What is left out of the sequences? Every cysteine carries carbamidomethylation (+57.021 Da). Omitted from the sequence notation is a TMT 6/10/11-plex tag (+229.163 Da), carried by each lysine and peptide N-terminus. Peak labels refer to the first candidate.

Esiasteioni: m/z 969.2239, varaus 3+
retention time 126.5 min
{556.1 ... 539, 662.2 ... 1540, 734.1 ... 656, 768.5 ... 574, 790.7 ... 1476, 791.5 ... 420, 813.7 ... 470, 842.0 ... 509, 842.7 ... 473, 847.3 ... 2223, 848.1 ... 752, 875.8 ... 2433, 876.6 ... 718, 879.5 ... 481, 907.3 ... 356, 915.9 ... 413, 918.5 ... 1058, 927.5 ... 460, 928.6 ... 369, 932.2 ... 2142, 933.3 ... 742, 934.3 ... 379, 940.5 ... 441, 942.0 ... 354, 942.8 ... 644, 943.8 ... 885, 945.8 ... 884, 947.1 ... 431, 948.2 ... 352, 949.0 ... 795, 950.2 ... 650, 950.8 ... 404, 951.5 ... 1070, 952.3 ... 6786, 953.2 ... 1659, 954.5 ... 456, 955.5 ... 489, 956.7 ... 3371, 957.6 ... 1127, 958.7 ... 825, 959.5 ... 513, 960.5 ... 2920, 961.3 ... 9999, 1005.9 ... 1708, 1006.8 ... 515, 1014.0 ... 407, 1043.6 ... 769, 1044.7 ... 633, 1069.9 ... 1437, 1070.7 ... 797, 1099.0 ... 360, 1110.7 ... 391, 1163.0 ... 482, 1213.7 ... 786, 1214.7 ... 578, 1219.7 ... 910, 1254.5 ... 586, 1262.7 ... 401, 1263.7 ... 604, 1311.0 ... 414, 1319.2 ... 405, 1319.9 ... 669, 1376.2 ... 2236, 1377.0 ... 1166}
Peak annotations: 768.5 [y7]; 1043.6 [y9 +FQ]; 1213.7 [y11 +GL]; 813.7 [b3 +LIK]; 1110.7 [b6 +EPA]; 662.2 [b8^2 +PD]; 790.7 [b11^2 +SGL]; 847.3 [b12^2 +L]; 875.8 [b13^2 +G]; 932.2 [b14^2 +L]; 1005.9 [b15^2 +F]; 1069.9 [b16^2 +Q]; 1219.7 [b19^2 +GQN]; 1262.7 [b20^2 +S]; 1376.2 [b22^2 +LL]; 1044.7 [y9+i]; 1214.7 [y11+i]
Matches:
1) LIKEPAPDSGLLGLFQGQNSLLH, probability 99%
Modifications: only the fixed ones | Chemical formula: C127[13C]8H219N31[15N]2O37 | Precursor mass error: +0.7 ppm | Explained intensity: 29% | Backbone bonds with an ion: 12 of 22 | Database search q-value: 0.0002 | Protein: Isochorismatase domain-containing protein 2 (ISOC2, Q96AB3) | Protein positions: 183-205 | Species: Homo sapiens | Measured neutral mass: 2904.650 Da

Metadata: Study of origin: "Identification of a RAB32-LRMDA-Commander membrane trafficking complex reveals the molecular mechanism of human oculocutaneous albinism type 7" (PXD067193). This one is from Homo sapiens. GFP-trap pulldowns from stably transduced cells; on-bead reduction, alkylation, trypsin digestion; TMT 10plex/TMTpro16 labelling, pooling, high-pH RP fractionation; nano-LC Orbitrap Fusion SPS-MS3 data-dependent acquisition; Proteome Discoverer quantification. Proteins were proteolysed with trypsin. Ion dissociation was performed by CID. Expect fragment mass errors of up to 0.5 m/z.